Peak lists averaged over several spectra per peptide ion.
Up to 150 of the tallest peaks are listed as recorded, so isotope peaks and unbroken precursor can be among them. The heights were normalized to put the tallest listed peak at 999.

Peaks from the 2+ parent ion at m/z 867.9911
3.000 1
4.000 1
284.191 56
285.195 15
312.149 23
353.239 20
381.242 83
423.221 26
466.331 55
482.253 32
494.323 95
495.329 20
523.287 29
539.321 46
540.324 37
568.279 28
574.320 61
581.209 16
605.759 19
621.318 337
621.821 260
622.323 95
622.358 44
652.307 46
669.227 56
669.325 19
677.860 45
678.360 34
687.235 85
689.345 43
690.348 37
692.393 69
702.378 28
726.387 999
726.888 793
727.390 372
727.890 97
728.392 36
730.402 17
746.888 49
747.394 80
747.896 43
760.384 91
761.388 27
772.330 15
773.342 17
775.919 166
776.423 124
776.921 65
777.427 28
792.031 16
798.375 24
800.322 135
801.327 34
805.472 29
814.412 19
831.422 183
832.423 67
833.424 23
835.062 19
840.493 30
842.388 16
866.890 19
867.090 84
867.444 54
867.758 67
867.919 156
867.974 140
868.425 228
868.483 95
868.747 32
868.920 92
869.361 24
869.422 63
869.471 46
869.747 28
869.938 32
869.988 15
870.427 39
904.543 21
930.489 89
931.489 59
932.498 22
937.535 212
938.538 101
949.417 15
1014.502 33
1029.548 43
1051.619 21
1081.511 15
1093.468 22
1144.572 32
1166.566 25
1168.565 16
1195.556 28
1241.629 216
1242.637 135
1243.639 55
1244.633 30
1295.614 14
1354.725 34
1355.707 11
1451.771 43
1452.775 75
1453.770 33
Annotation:
ion	m/z
y6	574.320
y7	689.345
y8	760.384
y9	831.422
y10	930.489
y11	1029.548
y12	1144.572
y13	1241.629
y13(2+)	621.318
y14	1354.725
y14(2+)	677.860
y15	1451.771
y15(2+)	726.387
y16(2+)	775.919
b3	284.191
b4	381.242
b5	494.323
b8	805.472
b9	904.543
a5	466.331
p(2+)	867.974
internal PDV	312.149
internal PLPD	423.221
internal PDVVA	482.253
b3+i	285.195
b5+i	495.329
y13(2+)+i	621.821
y13(2+)+2i	622.323
y14(2+)+i	678.360
y7+i	690.348
y15(2+)+i	726.888
y15(2+)+2i	727.390
y15(2+)+3i	727.890
y8+i	761.388
y16(2+)+i	776.423
y16(2+)+2i	776.921
y16(2+)+3i	777.427
y9+i	832.423
y9+2i	833.424
p(2+)+i	868.483
y10+i	931.489
y10+2i	932.498
y13+i	1242.637
y13+2i	1243.639
y13+3i	1244.633
y14+i	1355.707
y15+i	1452.775
y15+2i	1453.770
Matches:
1) ALVPLPDVVAADGGTLAR, very high
Formula: C77H131N21O24; Calculated mass: 1733.9676 Da; Matched intensity: 68%; Bond coverage: 11 of 17; Residues the ladder does not order: A1-L2, G13-R18

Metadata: Biological source: Zea mays. Method used for fragmentation: CID.